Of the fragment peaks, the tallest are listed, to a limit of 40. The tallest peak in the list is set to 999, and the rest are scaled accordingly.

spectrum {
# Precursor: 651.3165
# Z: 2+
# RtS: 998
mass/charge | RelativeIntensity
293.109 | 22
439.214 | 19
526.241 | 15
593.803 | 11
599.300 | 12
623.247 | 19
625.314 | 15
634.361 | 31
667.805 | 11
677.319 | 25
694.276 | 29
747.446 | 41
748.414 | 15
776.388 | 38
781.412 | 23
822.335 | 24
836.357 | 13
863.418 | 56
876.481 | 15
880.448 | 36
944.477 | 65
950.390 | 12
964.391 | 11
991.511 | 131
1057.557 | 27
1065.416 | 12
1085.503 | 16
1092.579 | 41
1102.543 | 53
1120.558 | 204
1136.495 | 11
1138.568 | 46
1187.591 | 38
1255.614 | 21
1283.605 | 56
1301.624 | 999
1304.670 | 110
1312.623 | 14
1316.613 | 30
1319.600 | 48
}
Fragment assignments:
m/z 293.109: y2-H2O
m/z 439.214: y3
m/z 526.241: y4
m/z 593.803: y9++
m/z 625.314: y5
m/z 677.319: b5
m/z 776.388: b6
m/z 781.412: y6
m/z 863.418: b7
m/z 944.477: y7
m/z 991.511: b8
m/z 1057.557: y8
m/z 1102.543: b9-H2O
m/z 1120.558: b9
m/z 1301.624: precursor
Proposed peptide: DELYRVSKEY
Confidence in the match: almost certain
Modifications: none
Calculated monoisotopic mass: 1300.6299 Da
Error: -8.8 ppm
Intensity explained: 70%
Bond coverage: 9 of 9
Protein's organism: Homo sapiens
Order taken from the database: none

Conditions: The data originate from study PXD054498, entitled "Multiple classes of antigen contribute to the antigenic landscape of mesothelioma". Sample from Homo sapiens. Conditions of this sample: material: pleural effusion cells; clinical group: epithelioid malignant pleural mesothelioma; extract: HLA class I peptides (W6/32 immunoprecipitation). Enzyme: none (no digestion step). The peptides were measured on Bruker Daltonics timsTOF series.